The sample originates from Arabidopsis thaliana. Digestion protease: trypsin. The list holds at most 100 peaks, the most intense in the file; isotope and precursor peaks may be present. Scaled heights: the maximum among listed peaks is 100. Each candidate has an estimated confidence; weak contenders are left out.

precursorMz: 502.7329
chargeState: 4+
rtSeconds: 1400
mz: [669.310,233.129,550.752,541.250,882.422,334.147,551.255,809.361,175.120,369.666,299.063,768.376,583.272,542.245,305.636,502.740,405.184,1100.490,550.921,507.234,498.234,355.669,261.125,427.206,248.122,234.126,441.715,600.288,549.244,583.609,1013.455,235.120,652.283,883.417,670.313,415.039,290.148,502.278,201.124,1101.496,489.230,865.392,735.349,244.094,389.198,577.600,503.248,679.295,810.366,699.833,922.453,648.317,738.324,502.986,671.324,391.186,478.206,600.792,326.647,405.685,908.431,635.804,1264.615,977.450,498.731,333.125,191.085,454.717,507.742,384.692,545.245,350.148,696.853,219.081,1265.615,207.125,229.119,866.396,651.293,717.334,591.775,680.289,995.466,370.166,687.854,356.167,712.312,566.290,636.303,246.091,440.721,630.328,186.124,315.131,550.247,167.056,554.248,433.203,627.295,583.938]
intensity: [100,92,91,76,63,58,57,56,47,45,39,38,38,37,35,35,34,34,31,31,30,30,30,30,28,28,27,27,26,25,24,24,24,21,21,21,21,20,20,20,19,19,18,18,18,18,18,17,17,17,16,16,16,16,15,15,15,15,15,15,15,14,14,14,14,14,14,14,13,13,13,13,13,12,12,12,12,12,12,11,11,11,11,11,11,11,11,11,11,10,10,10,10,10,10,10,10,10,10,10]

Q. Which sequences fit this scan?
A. PYPHDGAAVSMNVQNHDR
Conf.: 99%

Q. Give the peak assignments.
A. y1 = 175.12; int(SM-28) = 191.09; int(PH-28) = 207.13; int(SM) = 219.08; a2 = 233.13; int(PH) = 235.12; int(DGA) = 244.09; int(MN) = 246.09; b4^2 = 248.12; b2 = 261.13; y2 = 290.15; b5^2 = 305.64; int(DGAA) = 315.13; y5-17^2 = 326.65; int(SMN) = 333.13; b6^2 = 334.15; int(PHD) = 350.15; b7^2 = 369.67; b7^2 13C = 370.17; y6^2 = 384.69; b8^2 = 405.18; b8^2 13C = 405.69; y3 = 427.21; y7-17^2 = 433.20; y7^2 = 441.72; b9^2 = 454.72; int(PHDGA) = 478.21; b10-18^2 = 489.23; b10^2 = 498.23; y8^2 = 507.23; y4 = 541.25; int(PHDGAA) = 549.24; int(PHDGAA) 13C = 550.25; y9^2 = 550.75; y15^3 = 550.92; y15^3 13C = 551.26; y16^3 = 583.27; y16^3 13C = 583.61; y16^3 13C2 = 583.94; y10-17^2 = 591.78; y10^2 = 600.29; y10^2 13C = 600.79; y11-17^2 = 627.30; y11^2 = 635.80; y11^2 13C = 636.30; y5-18 = 651.29; y5-17 = 652.28; y5 = 669.31; y5 13C = 670.31; y13^2 = 699.83; b7 = 738.32; y6 = 768.38; b8 = 809.36; b8 13C = 810.37; y7-17 = 865.39; y7-17 13C = 866.40; y7 = 882.42; b9 = 908.43; b10-18 = 977.45; b10 = 995.47; y8 = 1013.46; y9 = 1100.49; y9 13C = 1101.50

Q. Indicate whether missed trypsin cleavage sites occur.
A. There are none.

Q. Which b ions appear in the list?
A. b2, b4, b5, b6, b7, b8, b9 and b10.

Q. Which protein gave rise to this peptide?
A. RAF-like serine/threonine-protein kinase 20 (RAF20, Q9SAJ2), residues 802 to 819 (shared; other genes: 3).